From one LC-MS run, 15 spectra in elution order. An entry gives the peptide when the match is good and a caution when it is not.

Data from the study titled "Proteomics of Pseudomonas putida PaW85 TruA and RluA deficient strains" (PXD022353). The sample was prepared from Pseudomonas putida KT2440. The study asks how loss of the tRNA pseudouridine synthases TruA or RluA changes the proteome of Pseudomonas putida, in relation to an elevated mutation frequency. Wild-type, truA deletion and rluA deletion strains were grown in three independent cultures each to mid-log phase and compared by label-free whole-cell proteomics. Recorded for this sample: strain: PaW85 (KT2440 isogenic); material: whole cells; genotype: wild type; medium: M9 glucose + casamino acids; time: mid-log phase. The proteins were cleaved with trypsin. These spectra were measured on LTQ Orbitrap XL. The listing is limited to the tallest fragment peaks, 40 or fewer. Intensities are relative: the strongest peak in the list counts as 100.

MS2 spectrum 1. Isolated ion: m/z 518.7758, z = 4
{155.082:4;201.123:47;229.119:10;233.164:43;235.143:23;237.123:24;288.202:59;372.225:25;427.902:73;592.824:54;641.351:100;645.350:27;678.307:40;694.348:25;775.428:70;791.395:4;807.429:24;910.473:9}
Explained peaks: 155.082 (PG internal), 201.123 (y2-17), 372.225 (y4), 427.902 (y12(3+)), 592.824 (y11(2+)), 641.351 (y12(2+)), 678.307 (b5), 791.395 (b6)
Likeliest peptide: KYQEELPGLERPPYPGAK
Reliability: about even
Observed mass: 2071.074 Da

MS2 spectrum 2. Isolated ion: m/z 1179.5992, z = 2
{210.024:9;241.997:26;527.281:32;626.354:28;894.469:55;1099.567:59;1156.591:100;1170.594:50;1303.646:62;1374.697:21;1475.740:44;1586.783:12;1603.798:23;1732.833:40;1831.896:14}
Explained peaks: 527.281 (b5), 626.354 (b6), 1099.567 (y10), 1156.591 (y11), 1170.594 (parent-18(2+)), 1303.646 (y12), 1374.697 (y13), 1475.740 (y14), 1586.783 (y15-17), 1603.798 (y15), 1732.833 (y16), 1831.896 (y17)
Likeliest peptide: EVVAQVEQTAFGPAQNEKGEVK
Reliability: highly likely
Chemical formula: C102H164N28O36; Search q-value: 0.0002; Observed mass: 2357.184 Da; Order not fixed by the main ion series: E1-Q5, P13-K22

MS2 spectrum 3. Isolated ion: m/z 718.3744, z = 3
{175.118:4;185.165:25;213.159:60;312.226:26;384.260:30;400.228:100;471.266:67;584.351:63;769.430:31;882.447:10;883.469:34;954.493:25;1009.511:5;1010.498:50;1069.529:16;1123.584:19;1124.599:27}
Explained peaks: 175.118 (y1), 384.260 (b4), 400.228 (y4), 471.266 (y5), 584.351 (y6), 769.430 (y8), 883.469 (y9), 1069.529 (y11)
Likeliest peptide: AAKLPDGFGNLDANGQLAPGAR
Reliability: highly likely
Chemical formula: C93H149N29O30; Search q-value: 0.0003; Observed mass: 2152.101 Da; Order not fixed by the main ion series: A1-L4, P5-L11, D12-A13, G15-Q16, P19-A21

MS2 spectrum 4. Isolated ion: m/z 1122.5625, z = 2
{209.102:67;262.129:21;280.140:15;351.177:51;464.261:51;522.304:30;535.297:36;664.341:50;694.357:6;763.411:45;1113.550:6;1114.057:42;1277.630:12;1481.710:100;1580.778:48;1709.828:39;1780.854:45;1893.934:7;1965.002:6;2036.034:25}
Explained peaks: 209.102 (b2), 262.129 (b3-18), 280.140 (b3), 351.177 (b4), 464.261 (b5), 522.304 (y4), 535.297 (b6), 664.341 (b7), 694.357 (y6), 763.411 (b8), 1113.550 (parent-18(2+)), 1114.057 (parent-17(2+)), 1277.630 (y12), 1481.710 (y14), 1580.778 (y15), 1709.828 (y16), 1780.854 (y17), 1893.934 (y18), 1965.002 (y19), 2036.034 (y20)
Likeliest peptide: HAAALAEVGFNANNGIGDLYAR
Reliability: highly likely
Chemical formula: C98H150N30O31; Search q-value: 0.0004; Observed mass: 2243.110 Da; Order not fixed by the main ion series: H1-A2, G9-F10, N11-I16, G17-D18, L19-R22

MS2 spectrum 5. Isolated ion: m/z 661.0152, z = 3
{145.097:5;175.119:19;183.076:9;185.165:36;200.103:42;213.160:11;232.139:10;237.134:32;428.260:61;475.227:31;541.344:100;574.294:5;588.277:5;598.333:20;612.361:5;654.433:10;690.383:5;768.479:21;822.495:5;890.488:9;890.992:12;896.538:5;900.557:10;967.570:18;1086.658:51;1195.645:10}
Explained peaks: 145.097 (a2), 175.119 (y1), 200.103 (AQ internal), 428.260 (y4), 541.344 (y5), 588.277 (b6), 598.333 (y11(2+)), 654.433 (y6), 768.479 (y7), 896.538 (y8), 967.570 (y9), 1195.645 (y11)
Likeliest peptide: TAQGMVPTPMAQNIIGPVR
Reliability: almost certain
Chemical formula: C85H145N25O25S2; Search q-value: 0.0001; Observed mass: 1980.024 Da; Order not fixed by the main ion series: T1-V6, P7-T8, P9-M10, G16-V18

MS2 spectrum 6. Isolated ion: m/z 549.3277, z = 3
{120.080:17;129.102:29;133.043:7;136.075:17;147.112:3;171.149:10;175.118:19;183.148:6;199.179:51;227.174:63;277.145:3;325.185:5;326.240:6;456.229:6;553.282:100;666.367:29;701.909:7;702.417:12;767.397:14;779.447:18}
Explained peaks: 175.118 (y1), 199.179 (a2), 227.174 (b2), 277.145 (y5(2+)), 326.240 (b3), 456.229 (y4), 553.282 (y5), 666.367 (y6), 779.447 (y7)
Likeliest peptide: LLVVGGAGSLLLPSGHR
Reliability: highly likely
Chemical formula: C74H128N22O20; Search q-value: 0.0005; Observed mass: 1644.961 Da; Order not fixed by the main ion series: V4-L10, S14-H16

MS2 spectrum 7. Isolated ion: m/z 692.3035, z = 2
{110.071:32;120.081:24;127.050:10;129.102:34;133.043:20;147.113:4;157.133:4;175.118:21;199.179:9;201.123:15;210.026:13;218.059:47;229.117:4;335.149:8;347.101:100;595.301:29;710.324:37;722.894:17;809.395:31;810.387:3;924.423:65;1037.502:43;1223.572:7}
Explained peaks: 120.081 (imm F), 133.043 (a1), 175.118 (y1), 201.123 (LD-28 internal), 218.059 (b2), 229.117 (LD internal), 335.149 (y2), 347.101 (b3), 595.301 (y4), 710.324 (y5), 809.395 (y6), 924.423 (y7), 1037.502 (y8), 1223.572 (y10)
Likeliest peptide: C[Carbamidomethyl]GELDVDFLC[Carbamidomethyl]R
Reliability: almost certain
Chemical formula: C57H90N16O20S2; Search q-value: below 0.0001; Observed mass: 1382.592 Da; Order not fixed by the main ion series: F8-L9

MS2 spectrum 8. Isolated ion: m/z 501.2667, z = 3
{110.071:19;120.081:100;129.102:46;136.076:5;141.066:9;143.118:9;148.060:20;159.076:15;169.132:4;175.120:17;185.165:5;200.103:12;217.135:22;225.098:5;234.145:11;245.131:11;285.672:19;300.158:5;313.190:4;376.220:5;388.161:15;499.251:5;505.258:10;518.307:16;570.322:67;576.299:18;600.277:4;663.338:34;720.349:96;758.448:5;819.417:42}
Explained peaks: 129.102 (y1-18), 159.076 (a2), 234.145 (y2), 300.158 (b3), 313.190 (IAQ internal), 376.220 (y4), 499.251 (b5), 505.258 (y5), 576.299 (y6), 663.338 (y7), 720.349 (y8), 819.417 (y9)
Likeliest peptide: ADIAQAIVGSAEAASK
Reliability: almost certain
Chemical formula: C63H108N18O24; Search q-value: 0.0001; Observed mass: 1500.778 Da; Order not fixed by the main ion series: A1-I3, A4-Q5, A6-I7, S15-K16

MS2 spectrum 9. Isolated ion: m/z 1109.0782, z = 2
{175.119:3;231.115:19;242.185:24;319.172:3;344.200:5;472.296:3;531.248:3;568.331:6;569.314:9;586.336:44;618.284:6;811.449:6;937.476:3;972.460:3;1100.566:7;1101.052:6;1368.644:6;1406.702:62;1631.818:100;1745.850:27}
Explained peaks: 175.119 (y1), 231.115 (b2), 242.185 (LK internal), 344.200 (b3), 472.296 (b4), 568.331 (b5-18), 569.314 (b5-17), 586.336 (b5), 811.449 (b7), 937.476 (y16(2+)), 1100.566 (parent-17(2+)), 1406.702 (y12), 1631.818 (y14), 1745.850 (y15)
Likeliest peptide: MVLKNPQPGQISELC[Carbamidomethyl]AYLR
Reliability: highly likely
Chemical formula: C97H161N27O28S2; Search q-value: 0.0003; Observed mass: 2216.142 Da; Order not fixed by the main ion series: M1-V2, P6-Q7, P8-L18

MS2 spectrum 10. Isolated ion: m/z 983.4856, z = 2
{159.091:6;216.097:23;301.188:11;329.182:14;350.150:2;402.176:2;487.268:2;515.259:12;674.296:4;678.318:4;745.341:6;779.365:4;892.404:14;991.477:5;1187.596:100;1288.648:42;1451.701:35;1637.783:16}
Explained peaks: 159.091 (imm W), 216.097 (b3), 301.188 (a4), 329.182 (b4), 350.150 (WY internal), 487.268 (a5), 515.259 (b5), 674.296 (y6), 678.318 (b6), 745.341 (y7), 779.365 (b7), 892.404 (y8), 991.477 (y9), 1187.596 (y11), 1288.648 (y12), 1451.701 (y13), 1637.783 (y14)
Likeliest peptide: SGAIWYTPVVFAGC[Carbamidomethyl]NPAR
Reliability: almost certain
Chemical formula: C90H132N24O24S; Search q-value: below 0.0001; Observed mass: 1964.957 Da; Order not fixed by the main ion series: S1-A3, P8-V9, G13-R18

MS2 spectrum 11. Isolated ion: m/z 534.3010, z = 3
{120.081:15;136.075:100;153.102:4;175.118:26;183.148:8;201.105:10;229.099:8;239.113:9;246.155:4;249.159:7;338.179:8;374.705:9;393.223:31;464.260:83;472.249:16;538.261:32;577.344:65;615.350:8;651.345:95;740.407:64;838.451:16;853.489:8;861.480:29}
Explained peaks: 120.081 (imm F), 136.075 (imm Y), 175.118 (y1), 239.113 (b2), 246.155 (y2), 338.179 (b3), 374.705 (b7(2+)), 393.223 (y3), 464.260 (y4), 538.261 (b5), 577.344 (y5), 651.345 (b6), 740.407 (y6), 853.489 (y7), 861.480 (b8)
Likeliest peptide: THVAELPLYLAFAR
Reliability: almost certain
Chemical formula: C76H117N19O19; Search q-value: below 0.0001; Observed mass: 1599.881 Da; Order not fixed by the main ion series: T1-H2, A4-E5

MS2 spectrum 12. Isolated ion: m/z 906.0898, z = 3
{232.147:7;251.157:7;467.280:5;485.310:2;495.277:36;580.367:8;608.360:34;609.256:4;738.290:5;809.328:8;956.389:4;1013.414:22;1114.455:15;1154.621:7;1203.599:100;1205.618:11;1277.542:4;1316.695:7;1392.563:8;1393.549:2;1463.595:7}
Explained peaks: 609.256 (y5), 738.290 (y6), 809.328 (y7), 956.389 (y8), 1013.414 (y9), 1114.455 (y10), 1154.621 (b11), 1277.542 (y11), 1392.563 (y12), 1463.595 (y13)
Likeliest peptide: LLKDNGVDAVEVADYTGFAEMMDGR
Reliability: highly likely
Chemical formula: C116H182N30O41S2; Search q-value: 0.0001; Observed mass: 2715.248 Da; Order not fixed by the main ion series: L1-E11, M21-R25

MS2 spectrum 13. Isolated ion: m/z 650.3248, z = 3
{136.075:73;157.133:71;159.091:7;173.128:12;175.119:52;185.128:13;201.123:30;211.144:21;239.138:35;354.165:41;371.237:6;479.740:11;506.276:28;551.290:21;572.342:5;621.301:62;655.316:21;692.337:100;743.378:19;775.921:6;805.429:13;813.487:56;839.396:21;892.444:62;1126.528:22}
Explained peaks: 157.133 (LA-28 internal), 173.128 (SL-28 internal), 175.119 (y1), 185.128 (LA internal), 201.123 (SL internal), 506.276 (y4), 621.301 (y5), 655.316 (b6), 692.337 (y6), 805.429 (y7), 839.396 (b8), 892.444 (y8), 1126.528 (b11-18)
Likeliest peptide: LFGHEAPSFASLADMLSR
Reliability: highly likely
Chemical formula: C87H133N23O26S; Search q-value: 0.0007; Observed mass: 1947.953 Da; Order not fixed by the main ion series: L1-A6, P7-S8, F9-A10, M15-S17

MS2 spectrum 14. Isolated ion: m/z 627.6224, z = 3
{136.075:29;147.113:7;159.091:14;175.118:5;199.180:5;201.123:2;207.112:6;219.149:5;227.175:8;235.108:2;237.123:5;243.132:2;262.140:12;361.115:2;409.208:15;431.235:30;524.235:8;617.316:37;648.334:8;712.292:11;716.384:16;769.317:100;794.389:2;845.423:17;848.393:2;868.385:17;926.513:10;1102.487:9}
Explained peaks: 136.075 (imm Y), 147.113 (y1), 207.112 (SF-28 internal), 235.108 (SF internal), 237.123 (a2), 262.140 (y2), 361.115 (GGMD internal), 409.208 (y3), 524.235 (y4), 648.334 (b6), 712.292 (y6), 769.317 (y7), 848.393 (b8-18), 868.385 (y8), 1102.487 (y10)
Likeliest peptide: YTGLNVMSFVGGMDFDK
Reliability: almost certain
Chemical formula: C84H125N19O26S2; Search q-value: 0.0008; Observed mass: 1879.845 Da; Order not fixed by the main ion series: Y1-V6, S8-F9, G12-M13

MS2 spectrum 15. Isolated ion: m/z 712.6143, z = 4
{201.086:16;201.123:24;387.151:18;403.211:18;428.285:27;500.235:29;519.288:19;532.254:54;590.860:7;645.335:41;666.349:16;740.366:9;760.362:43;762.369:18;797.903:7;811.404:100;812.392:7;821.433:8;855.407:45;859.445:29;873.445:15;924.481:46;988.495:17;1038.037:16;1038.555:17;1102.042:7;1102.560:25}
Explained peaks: 387.151 (b4), 403.211 (y3), 532.254 (y4), 645.335 (y5), 760.362 (y6), 859.445 (y22(3+)), 873.445 (y7), 1038.037 (y17(2+)), 1102.042 (b20(2+))
Likeliest peptide: DGVDAMALLEEHRPDVLLLDIEMPR
Reliability: highly likely
Chemical formula: C123H203N33O40S2; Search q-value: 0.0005; Observed mass: 2846.428 Da; Order not fixed by the main ion series: D1-V3, A5-L8, L9-L18, M23-R25